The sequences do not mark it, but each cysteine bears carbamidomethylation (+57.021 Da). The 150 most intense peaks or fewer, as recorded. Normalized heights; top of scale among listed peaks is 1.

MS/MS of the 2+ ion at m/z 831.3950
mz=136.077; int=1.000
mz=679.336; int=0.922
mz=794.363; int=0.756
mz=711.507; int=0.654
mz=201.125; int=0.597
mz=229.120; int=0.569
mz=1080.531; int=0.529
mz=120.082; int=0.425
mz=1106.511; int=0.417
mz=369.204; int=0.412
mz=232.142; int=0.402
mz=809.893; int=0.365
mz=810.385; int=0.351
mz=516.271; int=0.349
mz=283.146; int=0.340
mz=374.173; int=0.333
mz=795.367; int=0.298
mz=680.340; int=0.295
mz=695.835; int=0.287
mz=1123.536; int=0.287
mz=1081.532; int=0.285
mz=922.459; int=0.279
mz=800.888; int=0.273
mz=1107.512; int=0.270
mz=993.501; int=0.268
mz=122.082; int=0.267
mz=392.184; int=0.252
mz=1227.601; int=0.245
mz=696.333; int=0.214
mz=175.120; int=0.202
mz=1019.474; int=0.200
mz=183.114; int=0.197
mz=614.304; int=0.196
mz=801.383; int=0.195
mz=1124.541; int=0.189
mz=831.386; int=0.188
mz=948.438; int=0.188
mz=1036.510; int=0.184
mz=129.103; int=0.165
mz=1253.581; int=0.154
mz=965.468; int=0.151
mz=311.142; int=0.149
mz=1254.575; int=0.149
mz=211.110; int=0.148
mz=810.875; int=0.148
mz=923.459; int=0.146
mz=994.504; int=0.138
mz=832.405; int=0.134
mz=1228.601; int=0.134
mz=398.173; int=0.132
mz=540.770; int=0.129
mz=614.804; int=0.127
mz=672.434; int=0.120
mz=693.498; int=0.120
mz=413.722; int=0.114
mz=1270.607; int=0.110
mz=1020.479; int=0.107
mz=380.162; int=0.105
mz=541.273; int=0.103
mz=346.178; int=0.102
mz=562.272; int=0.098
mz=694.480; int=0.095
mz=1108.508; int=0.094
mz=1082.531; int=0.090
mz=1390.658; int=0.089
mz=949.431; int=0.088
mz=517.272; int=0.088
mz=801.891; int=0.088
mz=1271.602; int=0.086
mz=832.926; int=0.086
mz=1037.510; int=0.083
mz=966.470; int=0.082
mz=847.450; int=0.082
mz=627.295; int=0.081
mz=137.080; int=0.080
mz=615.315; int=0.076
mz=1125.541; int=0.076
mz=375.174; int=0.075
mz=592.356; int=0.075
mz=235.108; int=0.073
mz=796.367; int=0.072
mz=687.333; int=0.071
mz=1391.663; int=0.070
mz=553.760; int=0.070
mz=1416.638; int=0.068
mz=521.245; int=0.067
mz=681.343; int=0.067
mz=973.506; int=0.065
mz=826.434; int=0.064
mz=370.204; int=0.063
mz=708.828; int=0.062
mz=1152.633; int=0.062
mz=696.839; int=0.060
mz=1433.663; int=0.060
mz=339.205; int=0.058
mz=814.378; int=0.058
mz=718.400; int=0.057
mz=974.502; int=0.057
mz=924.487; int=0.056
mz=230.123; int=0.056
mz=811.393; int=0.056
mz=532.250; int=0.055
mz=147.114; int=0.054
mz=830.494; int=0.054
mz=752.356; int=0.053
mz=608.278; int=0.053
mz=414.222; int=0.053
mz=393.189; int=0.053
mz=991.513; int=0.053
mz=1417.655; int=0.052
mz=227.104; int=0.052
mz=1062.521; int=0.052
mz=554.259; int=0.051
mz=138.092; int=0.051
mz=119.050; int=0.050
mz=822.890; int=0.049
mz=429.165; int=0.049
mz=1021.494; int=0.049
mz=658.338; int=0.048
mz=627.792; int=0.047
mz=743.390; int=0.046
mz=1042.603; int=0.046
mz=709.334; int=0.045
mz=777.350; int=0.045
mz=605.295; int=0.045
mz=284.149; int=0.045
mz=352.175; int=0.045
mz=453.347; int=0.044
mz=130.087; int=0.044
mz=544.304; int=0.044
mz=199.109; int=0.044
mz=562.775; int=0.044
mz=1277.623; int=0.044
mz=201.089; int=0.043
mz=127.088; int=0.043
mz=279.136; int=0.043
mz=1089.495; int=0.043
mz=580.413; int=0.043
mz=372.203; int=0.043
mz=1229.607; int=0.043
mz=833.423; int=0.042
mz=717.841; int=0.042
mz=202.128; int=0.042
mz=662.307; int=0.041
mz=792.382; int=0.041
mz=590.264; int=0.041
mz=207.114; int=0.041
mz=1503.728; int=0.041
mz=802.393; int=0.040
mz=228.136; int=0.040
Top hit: EVYFSAK(carb)DYFHGR
ID confidence: probable, 90%
Mods: carbamylation on K7
Chemical formula: C77H104N20O22
Theoretical neutral mass: 1660.7634 Da
Precursor error: +7.2 ppm
Backbone bonds with an ion: 11 of 12
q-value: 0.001
Protein: Heme lipoprotein, putative (IscW_ISCW021710, B7Q407)
Location: 691-703
Precursor neutral mass: 1660.775 Da
Peak annotations: imm. F 120.082, imm. Y 136.077, imm. Y isotope 137.080, y1 175.120, a2 201.125, a2 isotope 202.128, int(FS-CO) 207.114, b2-H2O 211.110, b2 229.120, b2 isotope 230.123, y2 232.142, int(FS) 235.108, int(YF-CO) 283.146, int(YF-CO) isotope 284.149, int(YF) 311.142, y3-NH3 352.175, y3 369.204, y3 isotope 370.204, b3-H2O 374.173, b3-H2O isotope 375.174, int(YFS-H2O) 380.162, b3 392.184, b3 isotope 393.189, int(YFS) 398.173, y4 516.271, y4 isotope 517.272, b4-H2O 521.245, y9-NH3++ 553.760, y9-NH3++ isotope 554.259, y9++ 562.272, y9++ isotope 562.775, b5-H2O 608.278, y10-NH3++ 627.295, y10-NH3++ isotope 627.792, y5-NH3 662.307, y5 679.336, y5 isotope 680.340, y5 2nd isotope 681.343, y11-NH3++ 708.828, y11-NH3++ isotope 709.334, y6 794.363, y6 isotope 795.367, y6 2nd isotope 796.367, y7-NH3 948.438, y7 965.468, y7 isotope 966.470, y8-NH3 1019.474, y8-NH3 isotope 1020.479, y8 1036.510, y8 isotope 1037.510, y9-NH3 1106.511, y9-NH3 isotope 1107.512, y9-NH3 2nd isotope 1108.508, y9 1123.536, y9 isotope 1124.541, y9 2nd isotope 1125.541, y10-NH3 1253.581, y10-NH3 isotope 1254.575, y10 1270.607, y10 isotope 1271.602, y11-NH3 1416.638, y11 1433.663

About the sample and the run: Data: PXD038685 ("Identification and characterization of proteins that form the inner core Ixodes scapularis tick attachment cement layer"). Species in the dataset: Ixodes scapularis and Oryctolagus cuniculus. The study identifies proteins forming the inner core layer of Ixodes scapularis attachment cement, aiming to find targets whose disruption would prevent tick feeding. Cement was isolated by laser-capture microdissection from cryosections of rabbit skin biopsies at sites where adult female ticks had been attached for 6 h or 24 h, and proteins were identified by LC-MS/MS, with unfed tick mouthparts used for comparison. Peptides were generated by digestion with trypsin. Spectrometer: Q Exactive HF.